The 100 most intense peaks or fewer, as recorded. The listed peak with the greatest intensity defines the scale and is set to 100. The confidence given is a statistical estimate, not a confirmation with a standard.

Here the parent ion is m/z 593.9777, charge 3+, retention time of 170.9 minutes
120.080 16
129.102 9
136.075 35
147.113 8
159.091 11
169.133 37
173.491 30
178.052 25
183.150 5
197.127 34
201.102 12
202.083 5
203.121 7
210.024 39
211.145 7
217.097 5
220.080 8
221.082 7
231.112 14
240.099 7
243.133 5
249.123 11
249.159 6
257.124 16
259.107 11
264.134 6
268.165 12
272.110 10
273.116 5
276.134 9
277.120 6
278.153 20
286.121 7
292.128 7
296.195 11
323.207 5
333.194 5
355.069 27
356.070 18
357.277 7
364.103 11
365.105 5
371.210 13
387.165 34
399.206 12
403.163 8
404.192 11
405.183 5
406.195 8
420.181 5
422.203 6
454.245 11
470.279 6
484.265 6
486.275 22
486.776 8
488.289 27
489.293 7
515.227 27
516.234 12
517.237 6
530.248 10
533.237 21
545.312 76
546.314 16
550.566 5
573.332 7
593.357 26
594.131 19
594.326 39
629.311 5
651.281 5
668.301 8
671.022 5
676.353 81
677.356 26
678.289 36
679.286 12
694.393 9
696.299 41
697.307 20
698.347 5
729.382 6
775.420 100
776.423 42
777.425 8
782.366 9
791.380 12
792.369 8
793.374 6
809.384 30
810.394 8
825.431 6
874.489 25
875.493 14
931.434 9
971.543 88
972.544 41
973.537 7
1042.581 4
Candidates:
* EFQQYLPVVMGPLMK, probability 99%
Molecular formula: C83H130N18O21S2; Error: +0.7 ppm; Backbone bonds with an ion: 11 of 14; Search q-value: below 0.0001; Organism: Mus musculus; Measured neutral mass: 1778.911 Da; Order taken from the database: E1-F2, P12-L13
Peak labels: y7 at 775.420; y9 at 971.543; y6 at 676.353; y5 at 545.312; y7 iso1 at 776.423; y9 iso1 at 972.544; b5 at 696.299; internal-PV-CO at 169.133; b5-H2O at 678.289; immonium Y at 136.075; internal-PV at 197.127; b3-H2O at 387.165; b6 at 809.384; b4-H2O at 515.227; y4 at 488.289; y6 iso1 at 677.356; y8 at 874.489; y9²⁺ at 486.275; b4 at 533.237; y2 at 278.153; b5 iso1 at 697.307; y5 iso1 at 546.314; internal-QQ at 257.124; immonium F at 120.080; y8 iso1 at 875.493; b5-H2O iso1 at 679.286; b4-H2O iso1 at 516.234; b6-H2O at 791.380; internal-MGPL at 399.206; internal-GPL at 268.165; b2-H2O at 259.107; a2 at 249.123; internal-FQQ at 404.192; internal-PVV at 296.195; internal-FQ at 276.134; y1-H2O at 129.102; y7 iso2 at 777.425; y9²⁺ iso1 at 486.776; y1 at 147.113; a5 at 668.301; b6 iso1 at 810.394; internal-QY at 292.128; internal-LP at 211.145; y4 iso1 at 489.293; internal-MGP at 286.121; b2 at 277.120; y4-H2O at 470.279; internal-QY-CO at 264.134; b4-H2O iso2 at 517.237; internal-LP-CO at 183.150

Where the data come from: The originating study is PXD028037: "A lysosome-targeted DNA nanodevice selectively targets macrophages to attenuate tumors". The origin of the sample is Mus musculus. Digestion enzyme: trypsin. Instrument and fragmentation method: Orbitrap Fusion Lumos, HCD.